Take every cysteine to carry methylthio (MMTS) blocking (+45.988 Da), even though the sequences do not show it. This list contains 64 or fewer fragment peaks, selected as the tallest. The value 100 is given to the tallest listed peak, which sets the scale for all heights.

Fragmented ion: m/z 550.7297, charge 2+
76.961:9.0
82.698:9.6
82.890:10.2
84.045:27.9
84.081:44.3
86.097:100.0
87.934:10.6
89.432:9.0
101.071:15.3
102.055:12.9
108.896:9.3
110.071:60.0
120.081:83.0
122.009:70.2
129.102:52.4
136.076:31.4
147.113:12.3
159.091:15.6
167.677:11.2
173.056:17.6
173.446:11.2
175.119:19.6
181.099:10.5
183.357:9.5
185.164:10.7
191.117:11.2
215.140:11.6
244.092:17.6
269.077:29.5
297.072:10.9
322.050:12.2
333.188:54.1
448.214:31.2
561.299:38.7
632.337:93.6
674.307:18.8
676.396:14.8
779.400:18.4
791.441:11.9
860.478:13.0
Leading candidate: GDCFALDTGR [confident, 99%]
Mods: only the fixed ones; Precursor mass error: +2.0 ppm; Taxon: Diaphorina citri
Fragment annotation: [(86.097, "imm. L/I"), (632.337, "y(6)+"), (120.081, "imm. F"), (333.188, "y(3)+"), (561.299, "y(5)+"), (448.214, "y(4)+"), (269.077, "internal CF-CO"), (175.119, "y(1)+"), (779.400, "y(7)+"), (173.056, "b(2)+"), (322.050, "b(3)+"), (297.072, "internal CF")]

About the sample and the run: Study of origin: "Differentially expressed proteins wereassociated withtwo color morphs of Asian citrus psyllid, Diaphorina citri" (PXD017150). The sample is from Diaphorina citri. Cleaved with trypsin. Instrument | Q Exactive.